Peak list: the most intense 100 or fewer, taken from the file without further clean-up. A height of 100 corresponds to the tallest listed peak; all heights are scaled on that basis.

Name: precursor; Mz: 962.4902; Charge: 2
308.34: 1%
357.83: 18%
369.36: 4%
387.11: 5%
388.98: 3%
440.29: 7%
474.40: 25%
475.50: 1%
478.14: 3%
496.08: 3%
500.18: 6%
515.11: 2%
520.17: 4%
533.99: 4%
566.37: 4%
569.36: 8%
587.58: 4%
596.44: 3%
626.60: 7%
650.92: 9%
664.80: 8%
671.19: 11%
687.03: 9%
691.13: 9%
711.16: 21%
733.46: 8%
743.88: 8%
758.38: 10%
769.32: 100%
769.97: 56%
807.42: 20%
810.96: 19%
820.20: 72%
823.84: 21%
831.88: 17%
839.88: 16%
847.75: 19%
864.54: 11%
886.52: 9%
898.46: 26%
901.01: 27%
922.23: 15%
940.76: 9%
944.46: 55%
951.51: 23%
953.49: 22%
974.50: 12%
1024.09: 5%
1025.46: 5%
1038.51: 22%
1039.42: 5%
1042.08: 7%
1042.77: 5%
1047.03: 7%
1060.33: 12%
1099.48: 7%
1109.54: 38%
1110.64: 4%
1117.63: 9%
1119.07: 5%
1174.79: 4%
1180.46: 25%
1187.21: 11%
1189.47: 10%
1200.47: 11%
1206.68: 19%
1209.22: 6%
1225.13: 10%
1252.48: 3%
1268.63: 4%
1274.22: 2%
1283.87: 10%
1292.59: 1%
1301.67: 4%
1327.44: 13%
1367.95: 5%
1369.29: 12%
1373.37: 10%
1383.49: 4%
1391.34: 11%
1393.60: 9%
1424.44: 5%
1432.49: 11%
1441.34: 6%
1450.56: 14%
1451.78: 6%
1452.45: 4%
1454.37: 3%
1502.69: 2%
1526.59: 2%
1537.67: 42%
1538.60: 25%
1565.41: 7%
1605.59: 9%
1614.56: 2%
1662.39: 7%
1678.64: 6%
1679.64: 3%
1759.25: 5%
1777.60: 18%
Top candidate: GDITPLM[Oxidation]AASSGGYLDIVK, probability 99%
Error: -0.0 ppm | Intensity explained: 43% | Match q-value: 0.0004 | Organism: Homo sapiens | Precursor neutral mass: 1922.966 Da | Order taken from the database: G1-I3, P5-L6, G13-L15, D16-I17
Marked peaks: {"769.32": "y15 2+", "820.20": "y16 2+", "1537.67": "y15", "1109.54": "y11", "474.40": "y4", "1538.60": "y15 13C", "1180.46": "y12", "951.51": "y9", "1038.51": "y10", "953.49": "p-H2O 2+", "807.42": "y7", "1777.60": "b18", "1450.56": "b15", "1327.44": "y13", "1060.33": "b11", "864.54": "y8", "886.52": "b9", "1117.63": "b12", "733.46": "y6-NH3", "1099.48": "b12-H2O", "1678.64": "b17", "387.11": "b4", "1039.42": "y10 13C", "1110.64": "y11 13C", "1679.64": "b17 13C", "475.50": "y4 13C"}

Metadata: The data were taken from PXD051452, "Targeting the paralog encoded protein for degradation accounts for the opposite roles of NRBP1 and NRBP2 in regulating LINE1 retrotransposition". Sample: Homo sapiens. Digestion enzyme: trypsin. Fragment masses are of low resolution, good to about 0.5 m/z.